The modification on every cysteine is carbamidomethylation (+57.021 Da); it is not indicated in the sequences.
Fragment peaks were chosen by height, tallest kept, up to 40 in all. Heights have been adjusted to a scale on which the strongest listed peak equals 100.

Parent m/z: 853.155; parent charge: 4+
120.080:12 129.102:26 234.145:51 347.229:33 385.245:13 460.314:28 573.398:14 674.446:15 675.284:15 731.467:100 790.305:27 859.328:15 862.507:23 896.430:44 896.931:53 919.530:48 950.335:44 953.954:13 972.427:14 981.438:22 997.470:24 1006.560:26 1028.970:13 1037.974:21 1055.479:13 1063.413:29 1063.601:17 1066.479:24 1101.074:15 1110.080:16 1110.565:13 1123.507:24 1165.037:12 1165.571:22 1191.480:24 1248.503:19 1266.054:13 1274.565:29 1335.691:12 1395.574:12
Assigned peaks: 234.15 [y2 +SK], 347.23 [y3 +I], 460.31 [y4 +L], 573.40 [y5 +L], 674.45 [y6 +T], 731.47 [y7 +G], 862.51 [y8 +M], 919.53 [y9 +G], 1006.56 [y10 +S], 1335.69 [y15], 1110.08 [y23++], 675.28 [b6], 790.31 [b7 +D], 950.34 [b8 +C], 1063.41 [b9 +L], 1191.48 [b10 +Q], 1248.50 [b11 +G], 1395.57 [b12 +F], 981.44 [b17++], 1037.97 [b18++ +L], 1066.48 [b19++ +G], 1123.51 [b21++ +GG], 1274.57 [b25++], 129.10 [y1-H2O], 1101.07 [y23-H2O++], 972.43 [b17-H2O++], 1028.97 [b18-H2O++], 1266.05 [b25-NH3++], 385.25 [int. GTLL], 120.08 [imm(F)]
Candidates, best first:
#1 KEAEGCDCLQGFQITHSLGGGTGSGMGTLLISK - 0.90
PTMs: only the fixed ones
Elemental formula: C142H233N41O50S3
Calculated mass: 3408.6112 Da
Explained intensity: 77%
Source protein: Tubulin beta chain (P10878)
Residues: 122-154
Taxon: Toxoplasma gondii
Neutral mass: 3408.591 Da

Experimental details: Derived from Toxoplasma gondii ME49. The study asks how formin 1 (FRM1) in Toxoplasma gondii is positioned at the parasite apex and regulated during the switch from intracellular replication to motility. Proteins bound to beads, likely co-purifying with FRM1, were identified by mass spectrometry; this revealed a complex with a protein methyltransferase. The sample: strain: ME49; extract: in-gel tryptic digest. Peptides were generated by digestion with trypsin. The measurements were made on Orbitrap Eclipse.